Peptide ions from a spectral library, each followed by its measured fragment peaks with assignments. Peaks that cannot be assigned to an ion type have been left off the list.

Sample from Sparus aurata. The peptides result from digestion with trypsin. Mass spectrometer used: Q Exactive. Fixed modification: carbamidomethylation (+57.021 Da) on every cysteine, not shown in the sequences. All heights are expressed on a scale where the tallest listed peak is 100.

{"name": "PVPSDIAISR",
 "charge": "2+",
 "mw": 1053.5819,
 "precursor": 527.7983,
 "peaks": [[86.097, 35, "imm. L/I"], [157.097, 8, "internal-PS-CO"], [158.092, 7, "y1-NH3"], [169.133, 100, "a2"], [175.118, 11, "y1"], [185.091, 8, "internal-PS"], [197.128, 32, "b2"], [300.118, 18, "internal-PSD"], [429.735, 21, "y8++"], [446.271, 23, "y4"], [559.354, 18, "y5"], [674.382, 23, "y6"], [761.411, 15, "y7"], [858.466, 32, "y8"]]}
Conf.: almost certain

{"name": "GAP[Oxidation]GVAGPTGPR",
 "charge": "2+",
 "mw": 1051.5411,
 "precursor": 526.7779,
 "peaks": [[74.061, 2, "imm. T"], [101.071, 11, "a2"], [129.066, 6, "b2"], [129.102, 4, "internal-GV-CO"], [143.082, 17, "internal-P[Oxidation]G-CO"], [143.118, 2, "internal-VA-CO"], [155.082, 2, "internal-GP"], [157.097, 2, "internal-GV"], [171.076, 85, "internal-P[Oxidation]G"], [171.113, 2, "internal-VA"], [175.119, 3, "y1"], [185.092, 2, "internal-AP[Oxidation]"], [228.134, 2, "internal-GVA"], [242.114, 4, "b3"], [255.145, 3, "y2-NH3"], [270.145, 58, "internal-P[Oxidation]GV"], [272.172, 2, "y2"], [299.135, 11, "b4"], [312.166, 3, "y3-NH3"], [327.166, 4, "internal-AGPT"], [329.193, 5, "y3"], [341.182, 23, "internal-AP[Oxidation]GV"], [353.182, 2, "internal-PTGP"], [370.208, 20, "a5"], [377.714, 2, "y8++"], [398.203, 13, "b5"], [430.241, 2, "y4"], [441.246, 5, "a6"], [453.743, 5, "y10-H2O++"], [462.748, 68, "y10++"], [469.240, 3, "b6"], [566.304, 2, "y6-H2O"], [567.285, 2, "y6-NH3"], [584.315, 82, "y6"], [655.352, 100, "y7"], [754.420, 15, "y8"], [811.441, 18, "y9"], [924.489, 4, "y10"]]}
Conf.: highly likely

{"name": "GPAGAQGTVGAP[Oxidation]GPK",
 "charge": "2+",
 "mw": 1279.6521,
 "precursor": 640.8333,
 "peaks": [[101.072, 6, "imm. Q"], [127.087, 46, "a2"], [129.066, 5, "internal-AG"], [129.103, 4, "y1-H2O"], [141.103, 5, "internal-PA-CO"], [147.113, 2, "y1"], [155.082, 55, "b2"], [169.098, 6, "internal-PA"], [172.108, 7, "internal-AQ-CO"], [186.088, 2, "internal-QG"], [198.124, 8, "a3"], [200.104, 3, "internal-AQ"], [208.109, 9, "b3-H2O"], [226.119, 28, "b3"], [226.156, 6, "y2-H2O"], [244.166, 13, "y2"], [255.146, 7, "a4"], [257.125, 6, "internal-GAQ"], [283.141, 17, "b4"], [297.157, 5, "internal-PAGA"], [301.188, 6, "y3"], [326.183, 22, "a5"], [336.167, 8, "b5-H2O"], [354.178, 24, "b5"], [396.226, 6, "y4-H2O"], [414.236, 100, "y4"], [425.215, 2, "internal-PAGAQ"], [455.245, 5, "y10-H2O++"], [464.225, 4, "b6-H2O"], [465.209, 5, "b6-NH3"], [482.237, 7, "b6"], [485.273, 9, "y5"], [542.295, 32, "y6"], [612.324, 7, "y14++"], [622.296, 2, "b8-H2O"], [631.830, 4, "parent-H2O++"], [742.411, 13, "y8"], [781.422, 4, "y9-H2O"], [799.432, 62, "y9"], [909.481, 5, "y10-H2O"], [910.465, 16, "y10-NH3"], [927.491, 28, "y10"], [998.528, 15, "y11"], [1055.550, 23, "y12"], [1126.588, 13, "y13"]]}
Conf.: highly likely